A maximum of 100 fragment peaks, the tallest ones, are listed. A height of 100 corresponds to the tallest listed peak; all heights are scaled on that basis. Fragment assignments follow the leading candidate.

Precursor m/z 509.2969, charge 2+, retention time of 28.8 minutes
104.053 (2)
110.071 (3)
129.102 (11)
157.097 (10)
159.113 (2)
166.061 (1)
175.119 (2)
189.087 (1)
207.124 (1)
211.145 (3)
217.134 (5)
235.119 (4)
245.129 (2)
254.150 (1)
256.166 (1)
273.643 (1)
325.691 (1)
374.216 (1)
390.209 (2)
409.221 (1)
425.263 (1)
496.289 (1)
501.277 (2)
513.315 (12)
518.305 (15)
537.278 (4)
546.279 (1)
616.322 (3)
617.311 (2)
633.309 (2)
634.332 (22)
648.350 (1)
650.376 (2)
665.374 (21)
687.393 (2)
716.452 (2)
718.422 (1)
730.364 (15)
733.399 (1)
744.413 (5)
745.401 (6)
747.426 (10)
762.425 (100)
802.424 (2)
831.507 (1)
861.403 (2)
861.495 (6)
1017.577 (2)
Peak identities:
762.425: y6
665.374: y5
518.305: y4
129.102: a2
157.097: b2
861.495: y7
745.401: y6-NH3
217.134: int PF-CO
744.413: y6-H2O
616.322: int PFSQR
245.129: int PF
501.277: y4-NH3
648.350: y5-NH3
256.166: b3
First choice: GVVPFSQRK (0.99)
PTMs: none
Molecular formula: C46H76N14O12
Mass error: +2.5 ppm
Cleavages seen: 4 of 8
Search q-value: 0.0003
Residues the ladder does not order: G1-V2, S6-K9

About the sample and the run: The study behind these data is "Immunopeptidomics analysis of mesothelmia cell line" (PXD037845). The sample was obtained from Homo sapiens. Digestion enzyme: none used. These spectra were measured on Orbitrap Fusion.